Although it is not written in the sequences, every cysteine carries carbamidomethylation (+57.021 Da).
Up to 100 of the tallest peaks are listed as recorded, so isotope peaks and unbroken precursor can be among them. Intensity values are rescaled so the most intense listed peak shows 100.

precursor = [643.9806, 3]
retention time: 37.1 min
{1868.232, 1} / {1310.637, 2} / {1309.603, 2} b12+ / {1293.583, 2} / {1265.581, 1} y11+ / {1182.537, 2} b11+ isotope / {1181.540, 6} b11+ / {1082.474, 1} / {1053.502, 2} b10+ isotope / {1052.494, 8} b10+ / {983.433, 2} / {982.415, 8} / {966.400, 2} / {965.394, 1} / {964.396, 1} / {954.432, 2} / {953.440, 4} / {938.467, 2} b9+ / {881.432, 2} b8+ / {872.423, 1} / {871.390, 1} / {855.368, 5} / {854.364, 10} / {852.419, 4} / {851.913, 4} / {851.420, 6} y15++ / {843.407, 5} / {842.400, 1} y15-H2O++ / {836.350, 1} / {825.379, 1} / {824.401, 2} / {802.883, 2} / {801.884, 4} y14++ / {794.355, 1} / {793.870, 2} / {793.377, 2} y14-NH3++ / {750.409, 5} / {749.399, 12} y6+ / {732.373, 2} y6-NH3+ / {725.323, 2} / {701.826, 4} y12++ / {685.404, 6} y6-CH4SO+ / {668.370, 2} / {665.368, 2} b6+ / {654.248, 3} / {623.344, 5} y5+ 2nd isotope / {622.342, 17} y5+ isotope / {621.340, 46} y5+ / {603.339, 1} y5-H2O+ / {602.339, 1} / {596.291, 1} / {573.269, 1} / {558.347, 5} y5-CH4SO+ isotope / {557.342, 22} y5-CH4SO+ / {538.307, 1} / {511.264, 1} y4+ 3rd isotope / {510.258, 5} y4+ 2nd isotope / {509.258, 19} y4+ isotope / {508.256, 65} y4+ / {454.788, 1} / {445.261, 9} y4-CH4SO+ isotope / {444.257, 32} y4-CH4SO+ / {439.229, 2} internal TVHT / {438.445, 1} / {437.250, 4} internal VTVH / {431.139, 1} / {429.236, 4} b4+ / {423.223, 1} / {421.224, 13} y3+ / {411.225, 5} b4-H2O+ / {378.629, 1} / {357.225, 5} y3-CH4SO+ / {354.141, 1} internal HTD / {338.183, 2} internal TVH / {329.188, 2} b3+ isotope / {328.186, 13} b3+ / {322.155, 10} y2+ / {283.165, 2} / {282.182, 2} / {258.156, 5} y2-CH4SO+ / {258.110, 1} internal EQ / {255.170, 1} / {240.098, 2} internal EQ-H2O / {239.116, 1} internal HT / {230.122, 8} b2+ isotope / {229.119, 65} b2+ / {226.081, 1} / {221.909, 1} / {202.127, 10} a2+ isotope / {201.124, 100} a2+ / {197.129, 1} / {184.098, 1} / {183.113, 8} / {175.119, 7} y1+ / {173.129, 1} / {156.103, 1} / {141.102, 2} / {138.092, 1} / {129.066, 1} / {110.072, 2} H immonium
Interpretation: DLVTVHTDGNEQLSVM(+15.99)R
Confidence in the match: 0.98
Modified residues: oxidation on M16
Molecular formula: C79H132N24O30S
Calculated monoisotopic mass: 1928.9262 Da
Error: -3.2 ppm
Matched intensity: 83%
Cleavages seen: 14 of 16
Source protein: Echinoderm microtubule-associated protein-like 1 (EML1, O00423)
Measured neutral mass: 1928.920 Da

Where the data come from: Sampled organism(s): Homo sapiens. The enzyme used for digestion was trypsin. Fragmentation method: HCD.